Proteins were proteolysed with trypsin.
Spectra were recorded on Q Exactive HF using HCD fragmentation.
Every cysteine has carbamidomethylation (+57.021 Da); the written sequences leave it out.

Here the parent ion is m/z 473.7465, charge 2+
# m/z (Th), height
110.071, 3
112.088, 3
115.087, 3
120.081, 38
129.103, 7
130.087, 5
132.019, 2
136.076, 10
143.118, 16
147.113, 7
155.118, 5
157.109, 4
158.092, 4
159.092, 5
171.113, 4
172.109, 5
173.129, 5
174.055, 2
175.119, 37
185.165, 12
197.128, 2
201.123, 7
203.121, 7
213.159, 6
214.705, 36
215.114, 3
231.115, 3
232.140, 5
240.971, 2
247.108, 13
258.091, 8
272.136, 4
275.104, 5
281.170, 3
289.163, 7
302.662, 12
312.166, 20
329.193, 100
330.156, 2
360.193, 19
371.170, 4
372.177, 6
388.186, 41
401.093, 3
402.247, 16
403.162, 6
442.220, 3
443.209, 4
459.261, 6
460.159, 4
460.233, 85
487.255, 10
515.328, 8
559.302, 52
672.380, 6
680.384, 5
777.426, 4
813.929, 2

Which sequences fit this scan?
[Gln->pyro-Glu]-QYIVMPGR
ID confidence: confident, 99%

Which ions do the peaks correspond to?
175.119 -> y1, 232.140 -> y2, 329.193 -> y3, 460.233 -> y4, 559.302 -> y5, 672.380 -> y6, 275.104 -> b2, 388.186 -> b3, 487.255 -> b4, 157.109 -> y1-H2O, 158.092 -> y1-NH3, 215.114 -> y2-NH3, 312.166 -> y3-NH3, 442.220 -> y4-H2O, 443.209 -> y4-NH3, 247.108 -> a2, 360.193 -> a3, 459.261 -> a4, 185.165 -> int. IV-CO, 203.121 -> int. VM-CO, 213.159 -> int. IV, 231.115 -> int. VM, 112.088 -> R-NH3 immonium, 136.076 -> Y immonium

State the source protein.
50S ribosomal protein L21, chloroplastic (LOC100839612, I1HZC3), residues 102 to 109.

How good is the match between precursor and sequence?
By calculation the m/z is 473.7444, which means an error of +4.5 ppm.

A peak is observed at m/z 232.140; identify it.
It is y2 at m/z 232.140: the last 2 residues (GR), charge 1+.

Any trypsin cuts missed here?
None present.